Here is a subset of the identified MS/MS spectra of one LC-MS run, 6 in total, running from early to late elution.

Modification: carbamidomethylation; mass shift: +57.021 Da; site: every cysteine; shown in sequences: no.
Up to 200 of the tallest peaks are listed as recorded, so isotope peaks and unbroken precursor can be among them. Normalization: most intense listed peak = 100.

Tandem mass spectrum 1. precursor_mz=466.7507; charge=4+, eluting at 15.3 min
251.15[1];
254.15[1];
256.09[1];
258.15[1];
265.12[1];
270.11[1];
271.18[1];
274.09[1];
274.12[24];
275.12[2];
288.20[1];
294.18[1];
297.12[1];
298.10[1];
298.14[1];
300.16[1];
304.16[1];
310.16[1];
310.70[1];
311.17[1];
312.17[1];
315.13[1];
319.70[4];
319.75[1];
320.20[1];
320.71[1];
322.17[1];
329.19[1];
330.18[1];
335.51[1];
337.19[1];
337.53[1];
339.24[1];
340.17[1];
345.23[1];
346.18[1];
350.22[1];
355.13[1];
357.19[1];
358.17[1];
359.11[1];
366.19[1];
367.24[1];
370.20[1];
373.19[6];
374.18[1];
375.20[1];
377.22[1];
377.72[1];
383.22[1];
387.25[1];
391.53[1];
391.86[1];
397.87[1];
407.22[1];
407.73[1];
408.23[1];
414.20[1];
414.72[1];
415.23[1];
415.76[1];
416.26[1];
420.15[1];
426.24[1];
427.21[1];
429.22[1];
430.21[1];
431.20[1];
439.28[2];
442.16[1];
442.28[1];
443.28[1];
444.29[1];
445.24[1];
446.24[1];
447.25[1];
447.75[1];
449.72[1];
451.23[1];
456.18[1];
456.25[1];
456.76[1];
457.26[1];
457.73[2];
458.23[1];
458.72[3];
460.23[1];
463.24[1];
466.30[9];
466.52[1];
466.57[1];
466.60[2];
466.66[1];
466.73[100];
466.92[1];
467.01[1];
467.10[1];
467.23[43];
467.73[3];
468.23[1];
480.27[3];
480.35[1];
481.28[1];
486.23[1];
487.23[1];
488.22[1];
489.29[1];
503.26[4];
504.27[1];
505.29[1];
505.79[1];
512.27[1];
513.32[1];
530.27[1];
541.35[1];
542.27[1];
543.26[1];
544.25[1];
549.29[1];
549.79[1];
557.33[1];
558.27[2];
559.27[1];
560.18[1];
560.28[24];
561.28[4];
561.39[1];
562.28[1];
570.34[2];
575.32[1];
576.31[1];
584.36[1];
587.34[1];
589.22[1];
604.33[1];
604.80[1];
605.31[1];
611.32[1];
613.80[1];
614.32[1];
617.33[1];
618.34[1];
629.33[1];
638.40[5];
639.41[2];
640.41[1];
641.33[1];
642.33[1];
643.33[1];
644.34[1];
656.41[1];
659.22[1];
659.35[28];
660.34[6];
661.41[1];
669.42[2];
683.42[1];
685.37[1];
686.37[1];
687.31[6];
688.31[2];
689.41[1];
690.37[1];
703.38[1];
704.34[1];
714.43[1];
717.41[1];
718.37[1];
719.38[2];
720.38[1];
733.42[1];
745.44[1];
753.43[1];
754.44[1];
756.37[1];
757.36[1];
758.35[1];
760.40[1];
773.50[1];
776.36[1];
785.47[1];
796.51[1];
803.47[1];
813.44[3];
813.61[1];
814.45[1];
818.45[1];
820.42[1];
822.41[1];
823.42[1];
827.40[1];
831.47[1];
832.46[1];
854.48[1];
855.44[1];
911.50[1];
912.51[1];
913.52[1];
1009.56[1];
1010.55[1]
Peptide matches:
#1 VDSQKAPEPVGLYPHAR (90%)
Calculated mass: 1862.9639 Da
Precursor mass error: +5.2 ppm
Peak identities: y4 480.27, y7 813.44, y5 643.33, y7 M+1 814.45, y9^2 505.29, y9^3 337.19, y8 912.51, y9^3 M+1 337.53, y11^2 618.34, b6 629.33, y9 1009.56, y5 M+1 644.34, y8^2 456.76, y3 383.22, y5^2 322.17, y7^2 407.22, y9 M+1 1010.55, y9^2 M+1 505.79, b12^2 611.32, y6-NH3^2 370.20, y4-NH3 463.24, y3-NH3 366.19
Apparently also in the isolation window: TYVGALPGR (2+), giving b2 265.12, y3 329.19, y4 442.28, y5 513.32, y6 570.34

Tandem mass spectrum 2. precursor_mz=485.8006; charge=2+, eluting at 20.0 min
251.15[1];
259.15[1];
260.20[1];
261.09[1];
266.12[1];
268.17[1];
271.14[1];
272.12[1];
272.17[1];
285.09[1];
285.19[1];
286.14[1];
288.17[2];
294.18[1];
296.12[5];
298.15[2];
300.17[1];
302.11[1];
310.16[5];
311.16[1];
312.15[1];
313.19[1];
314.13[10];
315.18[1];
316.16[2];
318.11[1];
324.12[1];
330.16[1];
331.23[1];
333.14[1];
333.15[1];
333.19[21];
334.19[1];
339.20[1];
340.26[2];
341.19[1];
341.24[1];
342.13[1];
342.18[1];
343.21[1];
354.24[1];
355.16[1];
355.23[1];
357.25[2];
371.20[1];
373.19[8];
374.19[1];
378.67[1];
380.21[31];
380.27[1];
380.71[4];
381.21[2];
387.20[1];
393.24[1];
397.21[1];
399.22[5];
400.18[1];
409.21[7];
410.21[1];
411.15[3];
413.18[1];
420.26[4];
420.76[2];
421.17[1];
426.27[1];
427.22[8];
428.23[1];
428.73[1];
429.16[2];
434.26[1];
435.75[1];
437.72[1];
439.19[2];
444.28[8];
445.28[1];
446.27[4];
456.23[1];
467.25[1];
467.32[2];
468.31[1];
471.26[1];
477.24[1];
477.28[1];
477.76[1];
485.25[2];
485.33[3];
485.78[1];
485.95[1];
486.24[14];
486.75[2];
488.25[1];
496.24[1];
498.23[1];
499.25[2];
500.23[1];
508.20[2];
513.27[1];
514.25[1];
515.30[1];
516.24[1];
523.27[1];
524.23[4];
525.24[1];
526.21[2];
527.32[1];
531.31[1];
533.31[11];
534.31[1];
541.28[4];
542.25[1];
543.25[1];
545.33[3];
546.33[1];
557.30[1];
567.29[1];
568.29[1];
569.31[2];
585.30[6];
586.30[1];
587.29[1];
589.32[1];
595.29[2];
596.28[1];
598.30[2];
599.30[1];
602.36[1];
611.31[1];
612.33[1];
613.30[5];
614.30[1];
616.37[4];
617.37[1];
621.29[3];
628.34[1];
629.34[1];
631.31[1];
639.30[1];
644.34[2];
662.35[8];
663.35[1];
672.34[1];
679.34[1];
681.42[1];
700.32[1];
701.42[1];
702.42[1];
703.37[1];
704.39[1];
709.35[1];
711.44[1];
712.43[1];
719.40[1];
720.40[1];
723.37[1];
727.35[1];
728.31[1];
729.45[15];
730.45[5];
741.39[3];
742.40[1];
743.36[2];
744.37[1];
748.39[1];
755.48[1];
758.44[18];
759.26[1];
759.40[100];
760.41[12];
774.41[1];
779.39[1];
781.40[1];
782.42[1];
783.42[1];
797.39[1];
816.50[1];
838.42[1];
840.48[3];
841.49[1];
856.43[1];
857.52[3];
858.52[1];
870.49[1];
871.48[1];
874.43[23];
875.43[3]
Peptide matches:
#1 LQLATPLSK (90%)
Calculated mass: 969.5859 Da
Precursor mass error: +0.8 ppm
Peak identities: y7 729.45, y4 444.28, y7 M+1 730.45, y6 616.37, y8-H2O^2 420.26, y5 545.33, y8 857.52, y8-NH3 840.48, y8-H2O^2 M+1 420.76, y4 M+1 445.28, y8-NH3 M+1 841.49, y6 M+1 617.37, y7-H2O 711.44, y5 M+1 546.33, b3 355.23, b4 426.27, y6-NH3^2 300.17, b5 527.32, y7-NH3 712.43, p-NH3^2 477.28

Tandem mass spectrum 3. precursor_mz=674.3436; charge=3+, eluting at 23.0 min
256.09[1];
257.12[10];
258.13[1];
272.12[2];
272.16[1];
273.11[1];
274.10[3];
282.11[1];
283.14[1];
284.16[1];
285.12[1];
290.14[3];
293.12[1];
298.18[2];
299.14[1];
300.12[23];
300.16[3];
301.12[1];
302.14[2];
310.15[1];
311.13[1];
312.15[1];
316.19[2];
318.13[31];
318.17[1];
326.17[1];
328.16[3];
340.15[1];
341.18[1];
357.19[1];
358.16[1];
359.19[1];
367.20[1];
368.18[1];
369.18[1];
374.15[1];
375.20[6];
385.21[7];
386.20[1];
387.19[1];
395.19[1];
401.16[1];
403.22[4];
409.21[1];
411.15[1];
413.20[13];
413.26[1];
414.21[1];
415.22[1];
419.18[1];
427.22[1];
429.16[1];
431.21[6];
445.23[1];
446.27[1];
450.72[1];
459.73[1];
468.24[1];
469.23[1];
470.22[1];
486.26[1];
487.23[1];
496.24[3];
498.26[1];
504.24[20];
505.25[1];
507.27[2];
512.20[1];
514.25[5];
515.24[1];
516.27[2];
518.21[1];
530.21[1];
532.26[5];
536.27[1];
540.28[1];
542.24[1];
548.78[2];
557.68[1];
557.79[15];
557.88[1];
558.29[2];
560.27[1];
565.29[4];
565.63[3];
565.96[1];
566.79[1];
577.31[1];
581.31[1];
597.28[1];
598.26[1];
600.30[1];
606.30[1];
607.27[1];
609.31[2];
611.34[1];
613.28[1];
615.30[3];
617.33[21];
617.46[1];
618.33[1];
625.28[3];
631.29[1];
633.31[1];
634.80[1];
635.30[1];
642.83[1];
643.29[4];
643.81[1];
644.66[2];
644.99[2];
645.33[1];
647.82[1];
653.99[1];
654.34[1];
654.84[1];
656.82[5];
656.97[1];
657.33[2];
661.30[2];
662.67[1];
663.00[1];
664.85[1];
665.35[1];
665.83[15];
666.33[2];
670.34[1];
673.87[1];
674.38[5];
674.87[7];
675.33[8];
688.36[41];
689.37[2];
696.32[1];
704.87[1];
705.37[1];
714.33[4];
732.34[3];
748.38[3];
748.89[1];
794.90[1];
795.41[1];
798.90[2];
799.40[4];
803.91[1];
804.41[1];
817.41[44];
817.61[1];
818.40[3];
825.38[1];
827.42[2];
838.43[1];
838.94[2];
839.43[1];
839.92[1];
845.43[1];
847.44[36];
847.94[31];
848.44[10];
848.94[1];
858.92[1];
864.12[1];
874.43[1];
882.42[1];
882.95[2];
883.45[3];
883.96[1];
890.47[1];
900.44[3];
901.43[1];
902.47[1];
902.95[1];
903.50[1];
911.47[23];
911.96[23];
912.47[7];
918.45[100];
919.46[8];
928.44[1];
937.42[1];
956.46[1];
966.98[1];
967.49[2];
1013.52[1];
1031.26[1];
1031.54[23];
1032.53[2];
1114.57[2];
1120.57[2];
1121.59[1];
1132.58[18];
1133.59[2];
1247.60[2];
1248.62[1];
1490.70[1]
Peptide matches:
#1 AQGAPTSTFNRPFAEALRS (90%)
Calculated mass: 2020.0126 Da
Precursor mass error: -1.8 ppm
Peak identities: y15^2 847.44, y15^2 M+1 847.94, y17^2 911.47, y17^2 M+1 911.96, y15^2 M+2 848.44, b3 257.12, y17^2 M+2 912.47, y14^2 M+1 799.40, b8 714.33, b4 328.16, y16^2 M+1 883.45, a4 300.16, y13^2 748.38, y16^2 882.95, y14^2 798.90, y15-NH3^2 838.94, b4-NH3 311.13, y13^2 M+1 748.89, b8-H2O 696.32, y16-NH3^2 874.43, y17-H2O^2 902.47, y15-H2O^2 838.43, y18-NH3^2 966.98, y12^2 704.87, y8 890.47, y16^2 M+2 883.96, b12-NH3^2 606.30, y12^2 M+1 705.37, y11^2 654.34, y17-NH3^2 902.95, y4 446.27, y11^2 M+1 654.84, b7 613.28, b3 M+1 258.13, b4-H2O 310.15, y15^2 M+3 848.94
Apparently also in the isolation window: TDTLTEAIEEAR (2+), giving b3 318.13, y3 375.20, b4 431.21, y4 504.24, b5 532.26, y5 617.33, b6 661.30, y6 688.36, b7 732.34, y7 817.41, y8 918.45, y9 1031.54, y10 1132.58, y11 1247.60

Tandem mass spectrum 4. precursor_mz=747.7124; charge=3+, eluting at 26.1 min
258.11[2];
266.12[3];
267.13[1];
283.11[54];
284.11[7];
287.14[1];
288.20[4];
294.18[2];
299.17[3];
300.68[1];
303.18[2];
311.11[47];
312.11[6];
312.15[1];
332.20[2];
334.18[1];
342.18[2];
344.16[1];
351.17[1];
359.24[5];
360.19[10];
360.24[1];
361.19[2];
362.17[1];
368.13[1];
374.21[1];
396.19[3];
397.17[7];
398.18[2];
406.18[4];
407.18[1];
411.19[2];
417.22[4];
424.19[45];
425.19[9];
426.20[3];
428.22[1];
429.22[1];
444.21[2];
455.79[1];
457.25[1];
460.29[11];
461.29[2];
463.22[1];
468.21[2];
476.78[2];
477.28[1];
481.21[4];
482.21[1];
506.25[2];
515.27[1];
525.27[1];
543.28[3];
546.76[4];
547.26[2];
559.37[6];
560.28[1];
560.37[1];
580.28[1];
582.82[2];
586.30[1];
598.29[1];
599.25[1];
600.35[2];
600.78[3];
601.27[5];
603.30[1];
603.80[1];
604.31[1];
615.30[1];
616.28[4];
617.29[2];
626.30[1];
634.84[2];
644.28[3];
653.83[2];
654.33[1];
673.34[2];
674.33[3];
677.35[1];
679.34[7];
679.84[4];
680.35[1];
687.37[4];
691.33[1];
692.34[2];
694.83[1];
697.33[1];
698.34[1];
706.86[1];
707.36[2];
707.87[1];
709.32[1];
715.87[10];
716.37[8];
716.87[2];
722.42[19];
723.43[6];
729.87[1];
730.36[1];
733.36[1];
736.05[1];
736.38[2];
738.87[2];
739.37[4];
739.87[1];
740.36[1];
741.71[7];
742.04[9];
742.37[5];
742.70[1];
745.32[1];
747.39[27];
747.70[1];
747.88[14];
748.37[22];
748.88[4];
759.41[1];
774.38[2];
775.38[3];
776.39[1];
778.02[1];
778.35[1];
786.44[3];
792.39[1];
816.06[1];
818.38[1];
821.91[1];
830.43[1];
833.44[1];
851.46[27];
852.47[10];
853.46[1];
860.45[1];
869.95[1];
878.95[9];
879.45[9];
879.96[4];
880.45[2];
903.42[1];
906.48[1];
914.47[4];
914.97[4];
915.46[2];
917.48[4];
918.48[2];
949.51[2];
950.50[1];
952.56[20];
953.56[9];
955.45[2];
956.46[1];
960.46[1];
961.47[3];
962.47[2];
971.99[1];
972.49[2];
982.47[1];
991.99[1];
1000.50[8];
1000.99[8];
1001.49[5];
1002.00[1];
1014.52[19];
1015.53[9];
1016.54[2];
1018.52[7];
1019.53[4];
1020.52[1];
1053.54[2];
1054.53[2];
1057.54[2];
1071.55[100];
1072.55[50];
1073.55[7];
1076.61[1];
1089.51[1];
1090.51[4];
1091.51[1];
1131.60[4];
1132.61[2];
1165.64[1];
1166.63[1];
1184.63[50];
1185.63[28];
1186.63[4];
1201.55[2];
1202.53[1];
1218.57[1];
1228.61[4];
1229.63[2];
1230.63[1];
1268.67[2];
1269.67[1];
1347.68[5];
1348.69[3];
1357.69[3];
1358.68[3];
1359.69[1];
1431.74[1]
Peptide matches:
#1 QLGDAPDIYHLTGTSLNAAAGR (90%)
Calculated mass: 2240.1186 Da
Precursor mass error: -1.4 ppm
Peak identities: y17^2 M+1 879.45, y17^2 878.95, p-H2O^3 M+1 742.04, y20^2 1000.50, y20^2 M+1 1000.99, b4-NH3 397.17, p-H2O^3 741.71, y11 1018.52, p-H2O^3 M+2 742.37, y20^2 M+2 1001.49, y10 917.48, y17^2 M+2 879.96, y12 1131.60, y11 M+1 1019.53, y18^2 M+1 914.97, b10-H2O^2 546.76, y18^2 914.47, b19-NH3^2 961.47, b4-H2O 396.19, b3 299.17, y12 M+1 1132.61, y13 1268.67, b12-H2O^2 653.83, y13^2 634.84, b10-H2O^2 M+1 547.26, y10 M+1 918.48, y14-H2O^2 707.36, b9-H2O 955.45, y19^2 M+1 972.49, y17^2 M+3 880.45, b4-NH3 M+1 398.18, b5-NH3 468.21, y3 303.18, b11-H2O^2 603.30, y14 1431.74, y13 M+1 1269.67, y9 860.45, b13^2 691.33, b8-H2O 792.39, y19^2 971.99, y8 759.41, b9-H2O M+1 956.46, b14-NH3^2 733.36, p-H2O^3 M+3 742.70, y20^2 M+3 1002.00, y20-NH3^2 991.99, y14-NH3^2 707.87, y16^2 830.43, y17-H2O^2 869.95, y4 374.21, b11-H2O^2 M+1 603.80, y16-NH3^2 821.91, b12-H2O^2 M+1 654.33

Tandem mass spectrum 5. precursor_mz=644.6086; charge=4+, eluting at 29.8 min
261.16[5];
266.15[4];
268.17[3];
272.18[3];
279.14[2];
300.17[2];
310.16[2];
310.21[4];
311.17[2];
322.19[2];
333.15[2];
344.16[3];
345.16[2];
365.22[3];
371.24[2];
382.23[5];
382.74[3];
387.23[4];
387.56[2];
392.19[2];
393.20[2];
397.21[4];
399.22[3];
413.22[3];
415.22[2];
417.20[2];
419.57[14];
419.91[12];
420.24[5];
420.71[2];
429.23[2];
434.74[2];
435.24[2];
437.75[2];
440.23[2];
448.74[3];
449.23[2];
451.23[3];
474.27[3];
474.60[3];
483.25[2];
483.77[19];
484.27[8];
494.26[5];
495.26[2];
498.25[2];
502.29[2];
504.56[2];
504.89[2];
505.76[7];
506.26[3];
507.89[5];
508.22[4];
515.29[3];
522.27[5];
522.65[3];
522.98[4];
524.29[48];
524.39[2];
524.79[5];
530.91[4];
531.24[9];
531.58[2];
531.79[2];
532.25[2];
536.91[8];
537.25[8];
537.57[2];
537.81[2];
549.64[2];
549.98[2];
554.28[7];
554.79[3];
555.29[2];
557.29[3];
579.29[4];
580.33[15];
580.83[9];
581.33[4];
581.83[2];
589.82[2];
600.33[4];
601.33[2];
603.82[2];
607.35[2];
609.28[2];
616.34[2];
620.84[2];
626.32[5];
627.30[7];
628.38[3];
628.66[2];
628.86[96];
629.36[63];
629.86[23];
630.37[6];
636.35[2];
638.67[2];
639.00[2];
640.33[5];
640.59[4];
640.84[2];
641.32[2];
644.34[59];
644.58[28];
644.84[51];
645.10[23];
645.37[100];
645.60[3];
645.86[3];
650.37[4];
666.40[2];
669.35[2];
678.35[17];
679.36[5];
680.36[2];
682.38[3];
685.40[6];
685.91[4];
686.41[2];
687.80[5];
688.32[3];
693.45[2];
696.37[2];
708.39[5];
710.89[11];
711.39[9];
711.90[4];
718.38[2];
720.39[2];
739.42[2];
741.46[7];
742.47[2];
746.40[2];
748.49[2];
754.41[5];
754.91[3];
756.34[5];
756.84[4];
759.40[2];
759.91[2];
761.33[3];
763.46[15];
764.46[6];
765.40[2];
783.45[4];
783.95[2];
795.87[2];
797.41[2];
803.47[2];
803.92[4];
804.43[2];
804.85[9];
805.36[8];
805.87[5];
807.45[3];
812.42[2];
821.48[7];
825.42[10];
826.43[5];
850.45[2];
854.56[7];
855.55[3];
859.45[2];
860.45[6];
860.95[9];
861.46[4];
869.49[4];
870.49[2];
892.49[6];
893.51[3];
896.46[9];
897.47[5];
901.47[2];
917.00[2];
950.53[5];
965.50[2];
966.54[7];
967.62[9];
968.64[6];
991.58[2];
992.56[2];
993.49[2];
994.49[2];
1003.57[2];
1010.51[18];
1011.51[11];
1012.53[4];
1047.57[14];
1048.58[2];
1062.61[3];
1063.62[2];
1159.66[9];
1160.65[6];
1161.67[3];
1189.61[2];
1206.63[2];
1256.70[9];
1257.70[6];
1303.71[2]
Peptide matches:
#1 ALHEAGVFANPVIPPAVEPGHALIR (99%)
Calculated mass: 2574.4071 Da
Precursor mass error: -0.7 ppm
Peak identities: y12^2 628.86, y12^2 M+1 629.36, y12^2 M+2 629.86, b10 1010.51, b7 678.35, y11^2 580.33, y7 763.46, y12^3 419.57, y12^3 M+1 419.91, b10 M+1 1011.51, b8 825.42, y11 1159.66, b9 896.46, y11^2 M+1 580.83, y12 1256.70, b10^2 505.76, b11^2 554.28, y7 M+1 764.46, y13^2 685.40, y12 M+1 1257.70, y8 892.49, y12^2 M+3 630.37, y7^2 382.23, b9 M+1 897.47, int. PPAVE 494.26, b7 M+1 679.36, b8 M+1 826.43, b5 522.27, y11^2 M+2 581.33, y11^3 387.23, y13^2 M+1 685.91, b6 579.29, int. PPA 266.15, int. PVI 310.21, y15^3 M+1 522.98, int. PAVE 397.21, y15^3 522.65, b4 451.23, y7^2 M+1 382.74, b11^2 M+1 554.79, int. PPAV 365.22, b10^2 M+1 506.26, b9^2 448.74, y10 1062.61, b8^2 413.22, int. PAV 268.17, b11^2 M+2 555.29, b3 322.19, y6 666.40, b12^2 603.82, b9^2 M+1 449.23, b7 M+2 680.36, int. NPV 311.17, b12 1206.63, y11^2 M+3 581.83, b12-NH3 1189.61, y9 991.58, b10-NH3 M+1 994.49, b10-NH3 993.49, y8-H2O^2 437.75, y11^3 M+1 387.56, y10 M+1 1063.62, y13^2 M+2 686.41

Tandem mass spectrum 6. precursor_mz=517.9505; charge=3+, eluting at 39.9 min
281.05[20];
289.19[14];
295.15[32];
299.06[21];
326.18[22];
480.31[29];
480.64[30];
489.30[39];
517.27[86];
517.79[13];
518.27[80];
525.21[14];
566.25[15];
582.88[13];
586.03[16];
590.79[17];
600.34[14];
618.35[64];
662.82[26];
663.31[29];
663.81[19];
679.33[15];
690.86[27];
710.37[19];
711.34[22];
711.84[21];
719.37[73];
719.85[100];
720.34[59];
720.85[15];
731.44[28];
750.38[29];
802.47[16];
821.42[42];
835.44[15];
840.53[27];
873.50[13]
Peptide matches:
#1 GEHELLAALESIAAK (99%)
Calculated mass: 1550.8304 Da
Precursor mass error: -0.5 ppm
Peak identities: y6 618.35, b8 821.42, y5 489.30, b7 750.38, y7 731.44, y8 802.47, b6 679.33, b5 566.25, y6-H2O 600.34, y3 289.19, y9 873.50

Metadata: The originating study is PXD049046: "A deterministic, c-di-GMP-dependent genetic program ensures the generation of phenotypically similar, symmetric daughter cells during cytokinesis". Sample species: Myxococcus xanthus. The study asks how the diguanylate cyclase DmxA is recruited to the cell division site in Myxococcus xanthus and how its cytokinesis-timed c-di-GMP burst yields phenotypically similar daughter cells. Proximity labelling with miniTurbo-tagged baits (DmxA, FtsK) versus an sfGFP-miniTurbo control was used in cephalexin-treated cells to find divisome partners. Conditions of this sample: material: cells; treatment: biotin 100 µM and cephalexin 35 µg/ml; time: 4 h; medium: 1% CTT liquid medium; extract: streptavidin enrichment of biotinylated proteins, on-bead tryptic digest. Cleavage enzyme: trypsin. These are HCD spectra acquired on Orbitrap Exploris 480.